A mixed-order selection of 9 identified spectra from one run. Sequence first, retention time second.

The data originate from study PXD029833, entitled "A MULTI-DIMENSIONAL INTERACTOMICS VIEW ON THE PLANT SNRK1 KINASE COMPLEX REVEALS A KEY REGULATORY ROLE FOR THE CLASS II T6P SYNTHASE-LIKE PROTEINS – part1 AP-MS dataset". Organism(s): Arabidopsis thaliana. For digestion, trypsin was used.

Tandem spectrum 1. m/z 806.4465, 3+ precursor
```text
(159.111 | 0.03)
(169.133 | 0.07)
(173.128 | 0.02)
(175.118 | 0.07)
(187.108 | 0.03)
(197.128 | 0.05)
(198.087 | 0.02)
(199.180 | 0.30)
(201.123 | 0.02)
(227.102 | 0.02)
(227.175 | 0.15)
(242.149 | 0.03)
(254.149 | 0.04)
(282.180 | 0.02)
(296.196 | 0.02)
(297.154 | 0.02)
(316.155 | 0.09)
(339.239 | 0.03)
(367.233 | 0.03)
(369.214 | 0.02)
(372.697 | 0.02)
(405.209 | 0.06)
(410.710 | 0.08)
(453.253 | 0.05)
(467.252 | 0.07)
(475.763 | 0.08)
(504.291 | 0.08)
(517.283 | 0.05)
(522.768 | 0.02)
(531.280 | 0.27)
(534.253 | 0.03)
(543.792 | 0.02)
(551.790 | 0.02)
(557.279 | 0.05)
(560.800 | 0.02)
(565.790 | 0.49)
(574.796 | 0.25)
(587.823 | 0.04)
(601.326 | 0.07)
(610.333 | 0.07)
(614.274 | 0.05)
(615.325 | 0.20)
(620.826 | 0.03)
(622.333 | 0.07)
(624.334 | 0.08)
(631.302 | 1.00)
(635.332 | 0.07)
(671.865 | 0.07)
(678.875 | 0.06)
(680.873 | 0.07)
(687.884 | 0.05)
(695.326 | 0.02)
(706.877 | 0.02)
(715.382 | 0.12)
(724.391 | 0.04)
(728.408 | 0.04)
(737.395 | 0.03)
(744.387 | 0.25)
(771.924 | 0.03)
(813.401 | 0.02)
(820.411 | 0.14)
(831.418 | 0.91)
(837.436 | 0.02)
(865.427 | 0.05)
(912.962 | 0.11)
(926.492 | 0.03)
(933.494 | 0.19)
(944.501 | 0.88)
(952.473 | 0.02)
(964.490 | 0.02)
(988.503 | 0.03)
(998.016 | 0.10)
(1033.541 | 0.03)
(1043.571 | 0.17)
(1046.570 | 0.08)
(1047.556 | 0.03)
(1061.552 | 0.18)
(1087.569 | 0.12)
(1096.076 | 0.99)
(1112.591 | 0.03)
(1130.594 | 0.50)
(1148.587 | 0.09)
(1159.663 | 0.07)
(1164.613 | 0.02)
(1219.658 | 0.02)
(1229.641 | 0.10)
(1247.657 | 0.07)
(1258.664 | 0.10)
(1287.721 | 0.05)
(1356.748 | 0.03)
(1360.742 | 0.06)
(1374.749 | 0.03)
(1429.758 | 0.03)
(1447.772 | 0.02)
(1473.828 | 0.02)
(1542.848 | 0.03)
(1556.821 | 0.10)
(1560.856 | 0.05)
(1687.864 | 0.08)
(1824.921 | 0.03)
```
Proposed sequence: ILPVGIHMGQLQSVLSLPETER (0.99)
Annotated peaks:
631.30: y5
1096.08: y20^2
831.42: y7
944.50: y8
1130.59: y10
199.18: a2
744.39: y6
1043.57: y9
227.18: b2
1087.57: y20-17^2
912.96: y16^2
998.02: y18^2
1556.82: y14
1258.66: y11
316.16: y5^2
1687.86: y15
504.29: int PVGIH
1046.57: b10
1159.66: b11
169.13: int PV-28
175.12: y1
635.33: int PVGIHM
405.21: y3
678.88: b13-18^2
1287.72: b12
614.27: y5-17
197.13: int PV
687.88: b13^2
254.15: int PVG
728.41: b14-18^2
1824.92: y16
1356.75: b13-18
1047.56: y19^2
1374.75: b13
367.23: int LPVG
159.11: int SV-28
1112.59: y10-18
926.49: y8-18
534.25: y4
187.11: int SV
620.83: y11-18^2
242.15: int QL
201.12: int LS
1473.83: b14
813.40: y7-18
372.70: y6^2
173.13: int LS-28
227.10: int PE
tR = 34.3 min

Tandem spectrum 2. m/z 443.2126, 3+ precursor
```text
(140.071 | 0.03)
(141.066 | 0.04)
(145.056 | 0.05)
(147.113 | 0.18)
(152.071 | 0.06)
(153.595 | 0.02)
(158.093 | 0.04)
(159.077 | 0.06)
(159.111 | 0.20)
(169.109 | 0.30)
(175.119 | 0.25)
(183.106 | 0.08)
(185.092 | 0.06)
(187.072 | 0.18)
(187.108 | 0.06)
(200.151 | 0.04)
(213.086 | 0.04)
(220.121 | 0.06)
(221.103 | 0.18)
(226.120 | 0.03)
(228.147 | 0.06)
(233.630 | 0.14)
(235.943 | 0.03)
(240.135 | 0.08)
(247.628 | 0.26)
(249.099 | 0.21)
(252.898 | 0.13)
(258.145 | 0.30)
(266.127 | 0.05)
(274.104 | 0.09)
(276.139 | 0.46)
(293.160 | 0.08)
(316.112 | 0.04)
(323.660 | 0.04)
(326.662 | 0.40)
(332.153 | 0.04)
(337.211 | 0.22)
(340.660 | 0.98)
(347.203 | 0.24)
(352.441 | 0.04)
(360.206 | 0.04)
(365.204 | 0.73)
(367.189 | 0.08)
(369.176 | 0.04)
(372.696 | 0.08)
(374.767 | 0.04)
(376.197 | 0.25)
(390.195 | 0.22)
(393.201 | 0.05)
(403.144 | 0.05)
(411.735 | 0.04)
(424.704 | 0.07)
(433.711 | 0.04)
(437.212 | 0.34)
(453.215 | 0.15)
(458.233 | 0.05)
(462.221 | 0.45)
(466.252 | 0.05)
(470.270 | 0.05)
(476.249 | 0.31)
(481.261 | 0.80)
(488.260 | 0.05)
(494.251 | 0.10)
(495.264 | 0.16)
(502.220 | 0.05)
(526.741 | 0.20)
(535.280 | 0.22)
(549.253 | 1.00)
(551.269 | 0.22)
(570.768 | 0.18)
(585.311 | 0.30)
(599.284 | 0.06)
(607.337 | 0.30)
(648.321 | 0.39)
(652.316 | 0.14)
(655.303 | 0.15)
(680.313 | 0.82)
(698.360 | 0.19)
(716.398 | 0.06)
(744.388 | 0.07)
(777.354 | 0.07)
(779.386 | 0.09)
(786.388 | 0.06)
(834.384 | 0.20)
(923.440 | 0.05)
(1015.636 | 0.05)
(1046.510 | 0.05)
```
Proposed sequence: RAHEGEVSGEEK (0.99)
Annotated peaks:
549.25: y5
340.66: b6^2
680.31: b6
365.20: b3
276.14: b5^2
462.22: y4
648.32: y6
437.21: parent-18^3
258.15: y2-18
247.63: b4^2
390.20: b7^2
551.27: b5
337.21: a3
834.38: y8
526.74: b10^2
187.07: int EG
147.11: y1
453.22: b9-18^2
652.32: a6
494.25: b4
274.10: int SGE
779.39: b7
183.11: b3^2
424.70: b8-18^2
187.11: int VS
159.08: int EG-28
228.15: b2
403.14: int SGEE
923.44: b9
266.13: y5-18^2
466.25: a4
433.71: b8^2
200.15: a2
tR = 18.7 min

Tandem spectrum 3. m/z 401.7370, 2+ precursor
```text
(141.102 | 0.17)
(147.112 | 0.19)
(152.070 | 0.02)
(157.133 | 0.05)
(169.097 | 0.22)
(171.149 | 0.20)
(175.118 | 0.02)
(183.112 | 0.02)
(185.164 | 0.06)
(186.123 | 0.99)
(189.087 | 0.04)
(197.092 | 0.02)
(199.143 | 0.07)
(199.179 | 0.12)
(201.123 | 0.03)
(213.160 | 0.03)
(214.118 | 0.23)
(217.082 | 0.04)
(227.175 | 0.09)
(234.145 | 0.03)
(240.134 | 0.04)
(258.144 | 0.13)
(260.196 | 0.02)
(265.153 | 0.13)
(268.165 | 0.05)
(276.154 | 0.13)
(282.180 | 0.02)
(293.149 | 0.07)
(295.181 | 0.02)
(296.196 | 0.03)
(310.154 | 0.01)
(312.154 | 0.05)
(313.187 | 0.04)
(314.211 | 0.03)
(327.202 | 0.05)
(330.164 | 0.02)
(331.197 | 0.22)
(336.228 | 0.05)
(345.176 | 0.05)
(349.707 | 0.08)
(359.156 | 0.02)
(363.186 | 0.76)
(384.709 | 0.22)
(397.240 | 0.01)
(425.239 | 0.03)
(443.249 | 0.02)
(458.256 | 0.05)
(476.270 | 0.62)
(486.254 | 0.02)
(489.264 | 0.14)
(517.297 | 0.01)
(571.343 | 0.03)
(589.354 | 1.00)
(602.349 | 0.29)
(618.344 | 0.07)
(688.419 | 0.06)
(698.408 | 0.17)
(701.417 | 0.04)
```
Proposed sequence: NVIISEK (0.99)
Annotated peaks:
589.35: y5
186.12: a2
363.19: y3
476.27: y4
214.12: b2
147.11: y1
276.15: y2
258.14: y2-18
199.18: int II-28
227.18: int II
185.16: int VI-28
688.42: y6
458.26: y4-18
327.20: b3
345.18: y3-18
312.15: int ISE-18
189.09: int SE-28
217.08: int SE
201.12: int IS
571.34: y5-18
213.16: int VI
197.09: b2-17
183.11: int IS-18
295.18: y5^2
330.16: int ISE
443.25: int IISE
tR = 23.7 min

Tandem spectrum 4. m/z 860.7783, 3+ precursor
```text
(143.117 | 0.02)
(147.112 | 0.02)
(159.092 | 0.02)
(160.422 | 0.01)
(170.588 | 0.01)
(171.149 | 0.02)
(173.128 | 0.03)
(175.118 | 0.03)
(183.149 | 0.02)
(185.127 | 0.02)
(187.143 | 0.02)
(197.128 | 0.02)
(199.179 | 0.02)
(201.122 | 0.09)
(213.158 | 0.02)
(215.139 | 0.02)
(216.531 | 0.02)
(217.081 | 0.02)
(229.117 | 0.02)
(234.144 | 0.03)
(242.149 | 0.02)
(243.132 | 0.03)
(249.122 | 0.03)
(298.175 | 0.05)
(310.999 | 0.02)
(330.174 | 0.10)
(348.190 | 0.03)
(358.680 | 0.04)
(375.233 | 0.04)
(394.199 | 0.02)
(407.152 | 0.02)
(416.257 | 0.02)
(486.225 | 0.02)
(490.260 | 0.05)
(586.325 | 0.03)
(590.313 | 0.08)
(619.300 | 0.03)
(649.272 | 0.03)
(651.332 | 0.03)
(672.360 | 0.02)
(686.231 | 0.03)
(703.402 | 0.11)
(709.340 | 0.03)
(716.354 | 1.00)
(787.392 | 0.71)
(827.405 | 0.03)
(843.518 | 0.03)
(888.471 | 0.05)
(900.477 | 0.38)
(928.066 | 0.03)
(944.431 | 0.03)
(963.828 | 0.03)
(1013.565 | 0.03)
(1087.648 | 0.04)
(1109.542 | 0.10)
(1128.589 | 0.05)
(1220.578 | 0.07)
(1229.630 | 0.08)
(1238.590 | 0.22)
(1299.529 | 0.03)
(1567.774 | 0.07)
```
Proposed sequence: VTFLELYNEEITDLLAPEDLSR (0.99)
Annotated peaks:
716.35: y6
787.39: y7
900.48: y8
1238.59: b10
703.40: b6
1109.54: b9
201.12: b2
590.31: b5
1229.63: y11
1220.58: b10-18
1128.59: y10
490.26: y4
358.68: y6^2
375.23: y3
619.30: y5
175.12: y1
1013.57: y9
243.13: int LE
249.12: int TF
173.13: a2
348.19: b3
229.12: int DL
197.13: int IT-18
407.15: int YNE
185.13: int LA
394.20: y7^2
215.14: int IT
217.08: int TD
187.14: int IT-28
tR = 38.0 min

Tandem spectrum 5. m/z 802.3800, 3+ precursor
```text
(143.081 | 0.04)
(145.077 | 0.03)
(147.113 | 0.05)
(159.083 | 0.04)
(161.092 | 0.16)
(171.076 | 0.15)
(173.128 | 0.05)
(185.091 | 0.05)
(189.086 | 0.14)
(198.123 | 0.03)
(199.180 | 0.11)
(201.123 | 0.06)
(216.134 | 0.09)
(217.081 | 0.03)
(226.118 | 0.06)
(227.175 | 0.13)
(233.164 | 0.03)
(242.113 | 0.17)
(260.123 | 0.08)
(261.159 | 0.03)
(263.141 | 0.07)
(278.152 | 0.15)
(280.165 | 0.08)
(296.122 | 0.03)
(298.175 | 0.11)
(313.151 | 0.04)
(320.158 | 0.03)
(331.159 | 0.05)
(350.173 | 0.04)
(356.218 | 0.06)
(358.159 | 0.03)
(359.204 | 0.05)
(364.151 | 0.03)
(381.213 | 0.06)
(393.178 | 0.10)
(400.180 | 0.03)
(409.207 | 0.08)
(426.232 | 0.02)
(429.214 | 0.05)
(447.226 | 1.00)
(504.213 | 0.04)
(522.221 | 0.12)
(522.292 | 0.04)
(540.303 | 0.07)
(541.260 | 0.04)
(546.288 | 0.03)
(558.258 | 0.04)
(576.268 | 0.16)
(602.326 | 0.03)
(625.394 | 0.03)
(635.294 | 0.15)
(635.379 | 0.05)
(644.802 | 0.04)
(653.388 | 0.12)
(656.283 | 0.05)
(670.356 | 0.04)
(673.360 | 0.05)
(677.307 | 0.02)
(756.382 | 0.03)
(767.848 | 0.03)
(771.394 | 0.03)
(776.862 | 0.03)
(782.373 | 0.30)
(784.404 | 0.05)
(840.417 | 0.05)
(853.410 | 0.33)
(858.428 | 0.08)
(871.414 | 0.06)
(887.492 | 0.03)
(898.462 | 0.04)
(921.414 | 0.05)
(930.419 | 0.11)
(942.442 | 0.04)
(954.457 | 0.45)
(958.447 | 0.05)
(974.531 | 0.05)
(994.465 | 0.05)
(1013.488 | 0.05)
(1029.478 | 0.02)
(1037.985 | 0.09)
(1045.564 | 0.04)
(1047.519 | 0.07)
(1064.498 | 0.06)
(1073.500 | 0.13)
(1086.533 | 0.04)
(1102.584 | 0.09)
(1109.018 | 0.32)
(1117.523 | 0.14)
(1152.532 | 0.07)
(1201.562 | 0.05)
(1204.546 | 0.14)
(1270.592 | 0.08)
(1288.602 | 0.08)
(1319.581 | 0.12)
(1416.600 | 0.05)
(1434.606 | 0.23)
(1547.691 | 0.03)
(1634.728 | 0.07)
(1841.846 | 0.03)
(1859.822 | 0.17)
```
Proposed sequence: TSAASKPQSIDDSYTAFLEDMK (0.99)
Annotated peaks:
954.46: y8
853.41: y7
1109.02: y20^2
782.37: y6
1434.61: y12
242.11: b3-18
1859.82: y16
161.09: a2
278.15: y2
171.08: b2-18
189.09: b2
1117.52: y9
1204.55: y10
1073.50: y19^2
522.22: y4
1319.58: y11
930.42: y16^2
393.18: y3
1037.99: y18^2
216.13: int SK
260.12: b3
858.43: b9
1270.59: b13-18
1288.60: b13
1634.73: y14
1152.53: y21^2
1064.50: b20^2
201.12: int SI
226.12: int PQ
921.41: y16-18^2
173.13: int SI-28
994.47: y17^2
1416.60: y12-18
840.42: b9-18
656.28: int PQSIDD
147.11: y1
1201.56: b12
331.16: b4
143.08: int AA
504.21: y4-18
1086.53: b11
313.15: b4-18
644.80: b13^2
541.26: int PQSID
942.44: b18^2
546.29: b6
771.39: b8
198.12: int PQ-28
776.86: b15^2
358.16: int LED
767.85: b15-18^2
233.16: int FL-28
320.16: int TAF
400.18: b5-18
1547.69: y13
261.16: int FL
1029.48: y18-17^2
426.23: int PQSI
tR = 32.9 min

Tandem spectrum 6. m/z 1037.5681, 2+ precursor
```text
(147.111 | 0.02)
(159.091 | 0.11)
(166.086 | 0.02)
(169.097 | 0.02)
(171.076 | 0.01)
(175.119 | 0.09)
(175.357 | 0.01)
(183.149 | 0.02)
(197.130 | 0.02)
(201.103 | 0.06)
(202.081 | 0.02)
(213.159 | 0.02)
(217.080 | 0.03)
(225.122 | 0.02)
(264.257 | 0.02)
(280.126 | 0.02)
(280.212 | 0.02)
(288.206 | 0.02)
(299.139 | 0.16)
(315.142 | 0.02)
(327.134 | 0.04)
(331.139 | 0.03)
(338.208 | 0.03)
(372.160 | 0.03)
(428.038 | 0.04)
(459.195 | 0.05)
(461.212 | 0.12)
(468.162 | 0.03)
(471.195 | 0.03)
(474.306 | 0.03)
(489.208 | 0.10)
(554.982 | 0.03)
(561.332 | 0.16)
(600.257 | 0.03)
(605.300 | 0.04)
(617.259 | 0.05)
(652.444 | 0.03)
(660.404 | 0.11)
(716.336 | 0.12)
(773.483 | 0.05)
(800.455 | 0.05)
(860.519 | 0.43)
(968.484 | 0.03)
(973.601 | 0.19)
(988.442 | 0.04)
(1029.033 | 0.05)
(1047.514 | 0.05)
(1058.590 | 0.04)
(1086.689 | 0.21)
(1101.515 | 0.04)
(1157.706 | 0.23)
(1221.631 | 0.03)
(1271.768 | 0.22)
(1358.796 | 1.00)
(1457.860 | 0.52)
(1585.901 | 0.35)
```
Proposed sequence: SASGWQVSNALISLVSSVLR (0.99)
Annotated peaks:
1358.80: y13
1457.86: y14
860.52: y8
1585.90: y15
1157.71: y11
1271.77: y12
1086.69: y10
973.60: y9
561.33: y5
461.21: a5
716.34: b7
159.09: imm(W)
660.40: y6
489.21: b5
175.12: y1
459.20: int SGWQ
617.26: b6
773.48: y7
1101.52: b11
988.44: b10
471.20: b5-18
331.14: int SGW
474.31: y4
213.16: int LV
315.14: int WQ
202.08: int SN
288.21: y2
tR = 39.3 min

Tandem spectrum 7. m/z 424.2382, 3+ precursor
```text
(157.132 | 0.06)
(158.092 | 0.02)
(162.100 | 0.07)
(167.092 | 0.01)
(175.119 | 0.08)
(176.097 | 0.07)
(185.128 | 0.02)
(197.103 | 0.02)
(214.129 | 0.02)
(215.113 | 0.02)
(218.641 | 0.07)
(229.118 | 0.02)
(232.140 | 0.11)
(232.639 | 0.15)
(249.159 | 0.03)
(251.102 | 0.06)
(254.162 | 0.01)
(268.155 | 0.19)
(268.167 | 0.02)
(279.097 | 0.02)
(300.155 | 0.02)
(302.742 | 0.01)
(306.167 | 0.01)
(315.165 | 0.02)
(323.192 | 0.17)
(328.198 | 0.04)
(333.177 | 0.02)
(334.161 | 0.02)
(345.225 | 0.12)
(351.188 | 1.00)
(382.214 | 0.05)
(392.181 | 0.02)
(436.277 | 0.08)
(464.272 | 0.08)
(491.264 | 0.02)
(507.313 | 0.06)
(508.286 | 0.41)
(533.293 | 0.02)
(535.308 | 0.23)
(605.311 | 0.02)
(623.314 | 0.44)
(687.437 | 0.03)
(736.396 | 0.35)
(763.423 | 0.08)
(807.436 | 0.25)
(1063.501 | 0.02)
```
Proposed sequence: RGHIALDYLGR (0.99)
Annotated peaks:
351.19: b3
623.31: y5
508.29: y4
736.40: y6
807.44: y7
535.31: b5
268.16: b5^2
323.19: a3
232.64: b4^2
345.23: y3
232.14: y2
436.28: a4
175.12: y1
464.27: b4
763.42: b7
176.10: b3^2
507.31: a5
251.10: int DY-28
157.13: int IA-28
382.21: b7^2
328.20: y3-17
229.12: int LD
300.16: int ALD
185.13: int IA
214.13: b2
334.16: b3-17
279.10: int DY
392.18: int LDY
333.18: b3-18
158.09: y1-17
197.10: b2-17
491.26: y4-17
215.11: y2-17
167.09: b3-18^2
tR = 26.6 min

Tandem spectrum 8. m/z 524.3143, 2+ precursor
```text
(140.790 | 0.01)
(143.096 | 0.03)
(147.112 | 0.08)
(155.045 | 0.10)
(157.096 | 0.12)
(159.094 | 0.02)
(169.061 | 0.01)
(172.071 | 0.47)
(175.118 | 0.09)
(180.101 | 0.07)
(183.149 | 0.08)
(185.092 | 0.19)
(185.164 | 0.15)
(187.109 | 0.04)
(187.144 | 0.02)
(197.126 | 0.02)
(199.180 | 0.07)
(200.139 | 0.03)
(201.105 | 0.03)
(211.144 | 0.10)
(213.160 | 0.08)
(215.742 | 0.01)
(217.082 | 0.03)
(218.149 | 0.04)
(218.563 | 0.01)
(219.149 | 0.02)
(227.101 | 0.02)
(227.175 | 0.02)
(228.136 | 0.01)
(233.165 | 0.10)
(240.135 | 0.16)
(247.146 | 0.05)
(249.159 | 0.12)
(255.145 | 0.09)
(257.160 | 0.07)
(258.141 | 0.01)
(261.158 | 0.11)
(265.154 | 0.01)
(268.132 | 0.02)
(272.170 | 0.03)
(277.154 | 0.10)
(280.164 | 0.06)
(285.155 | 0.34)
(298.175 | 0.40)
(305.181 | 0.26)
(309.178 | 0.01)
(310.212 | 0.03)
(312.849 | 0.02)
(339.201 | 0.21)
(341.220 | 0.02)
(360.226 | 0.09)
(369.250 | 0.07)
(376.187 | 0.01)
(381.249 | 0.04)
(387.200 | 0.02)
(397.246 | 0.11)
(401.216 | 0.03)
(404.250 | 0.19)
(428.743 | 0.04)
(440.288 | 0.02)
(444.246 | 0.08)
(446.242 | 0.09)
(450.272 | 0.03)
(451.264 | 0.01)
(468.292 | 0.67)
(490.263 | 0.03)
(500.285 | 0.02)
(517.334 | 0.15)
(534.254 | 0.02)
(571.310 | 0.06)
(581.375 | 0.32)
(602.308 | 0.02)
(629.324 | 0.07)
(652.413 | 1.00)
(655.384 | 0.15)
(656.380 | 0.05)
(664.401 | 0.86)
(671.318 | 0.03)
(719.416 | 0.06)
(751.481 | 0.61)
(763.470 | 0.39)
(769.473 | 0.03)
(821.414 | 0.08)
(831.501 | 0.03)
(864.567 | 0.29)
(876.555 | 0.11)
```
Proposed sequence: GNLVFIVSAK (0.99)
Annotated peaks:
664.40: y6
172.07: b2
763.47: y7
285.16: b3
305.18: y3
404.25: y4
517.33: y5
876.56: y8
155.05: b2-17
360.23: int LVF
147.11: y1
257.16: a3
218.15: y2
200.14: y2-18
268.13: b3-17
tR = 31.7 min

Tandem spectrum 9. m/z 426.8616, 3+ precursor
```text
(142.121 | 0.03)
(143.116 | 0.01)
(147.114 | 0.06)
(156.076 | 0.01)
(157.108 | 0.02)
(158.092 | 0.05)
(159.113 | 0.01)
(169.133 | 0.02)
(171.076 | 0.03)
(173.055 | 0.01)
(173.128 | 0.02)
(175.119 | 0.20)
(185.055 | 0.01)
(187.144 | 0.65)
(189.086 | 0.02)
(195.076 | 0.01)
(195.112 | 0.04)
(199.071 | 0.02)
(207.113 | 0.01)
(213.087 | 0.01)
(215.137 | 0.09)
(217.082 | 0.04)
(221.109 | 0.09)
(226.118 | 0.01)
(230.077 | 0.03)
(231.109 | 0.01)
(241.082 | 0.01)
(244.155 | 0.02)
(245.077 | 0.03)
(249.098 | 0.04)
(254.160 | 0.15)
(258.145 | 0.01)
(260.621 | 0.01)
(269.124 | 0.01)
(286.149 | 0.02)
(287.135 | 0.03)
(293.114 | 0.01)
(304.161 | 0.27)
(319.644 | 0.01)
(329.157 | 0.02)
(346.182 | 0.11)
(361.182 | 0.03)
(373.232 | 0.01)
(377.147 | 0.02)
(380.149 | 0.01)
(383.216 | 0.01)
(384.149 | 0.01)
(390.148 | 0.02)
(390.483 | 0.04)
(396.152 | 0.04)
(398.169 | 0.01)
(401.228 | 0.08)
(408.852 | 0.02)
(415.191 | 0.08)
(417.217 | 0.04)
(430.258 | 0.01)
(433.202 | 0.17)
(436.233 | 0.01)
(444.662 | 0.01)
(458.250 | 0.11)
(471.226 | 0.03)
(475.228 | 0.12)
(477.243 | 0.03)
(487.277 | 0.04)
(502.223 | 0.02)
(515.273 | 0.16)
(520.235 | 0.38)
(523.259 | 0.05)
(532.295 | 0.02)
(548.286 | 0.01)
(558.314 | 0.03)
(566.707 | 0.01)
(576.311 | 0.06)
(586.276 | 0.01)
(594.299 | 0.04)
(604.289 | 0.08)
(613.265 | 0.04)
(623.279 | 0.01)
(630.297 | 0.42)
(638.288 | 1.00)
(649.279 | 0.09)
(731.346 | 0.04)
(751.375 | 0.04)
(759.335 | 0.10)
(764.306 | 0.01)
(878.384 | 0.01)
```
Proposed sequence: RPFGGDESEER (0.99)
Annotated peaks:
630.30: b6
520.24: y4
304.16: y2
175.12: y1
433.20: y3
515.27: b5
254.16: b2
458.25: b4
759.34: b7
649.28: y5
401.23: b3
415.19: y3-18
158.09: y1-17
613.27: b6-17
487.28: a5
217.08: int ES
731.35: a7
230.08: int GGD
245.08: int DE
287.14: y2-17
502.22: y4-18
377.15: int FGGD
189.09: int ES-28
157.11: y1-18
286.15: y2-18
199.07: int ES-18
173.06: int GD
430.26: a4
260.62: y4^2
383.22: b3-18
764.31: y6
373.23: a3
tR = 21.5 min